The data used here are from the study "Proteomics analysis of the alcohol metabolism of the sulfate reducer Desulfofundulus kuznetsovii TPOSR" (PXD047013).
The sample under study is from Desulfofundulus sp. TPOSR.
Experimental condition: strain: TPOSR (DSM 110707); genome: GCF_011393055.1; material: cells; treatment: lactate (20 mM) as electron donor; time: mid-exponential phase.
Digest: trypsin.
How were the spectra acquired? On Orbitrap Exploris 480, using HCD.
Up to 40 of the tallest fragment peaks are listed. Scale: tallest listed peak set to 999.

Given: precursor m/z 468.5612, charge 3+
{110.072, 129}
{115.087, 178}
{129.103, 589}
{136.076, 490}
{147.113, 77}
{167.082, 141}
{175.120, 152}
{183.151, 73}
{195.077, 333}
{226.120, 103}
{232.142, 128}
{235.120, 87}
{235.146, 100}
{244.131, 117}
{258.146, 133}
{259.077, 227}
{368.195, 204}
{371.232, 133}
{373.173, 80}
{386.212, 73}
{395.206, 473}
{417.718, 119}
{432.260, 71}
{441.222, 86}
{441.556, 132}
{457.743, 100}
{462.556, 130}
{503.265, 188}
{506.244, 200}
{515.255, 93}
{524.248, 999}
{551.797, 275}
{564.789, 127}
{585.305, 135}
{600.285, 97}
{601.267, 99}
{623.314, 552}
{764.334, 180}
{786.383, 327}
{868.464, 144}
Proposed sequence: QM[+15.9949]VDKYVEYGR (0.99)
Elemental formula: C61H94N16O20S
Calculated mass: 1402.6551 Da
Observed mass: 1402.662 Da
Fragment annotation: 136.076 immonium Y; 175.120 y1; 232.142 y2; 244.131 DK internal; 259.077 b2-NH3; 395.206 y3; 457.743 y7++; 462.556 precursor-H2O+++; 506.244 y4-H2O; 515.255 y8++; 524.248 y4; 564.789 y9++; 600.285 b5-H2O; 601.267 b5-NH3; 623.314 y5; 764.334 b6-NH3; 786.383 y6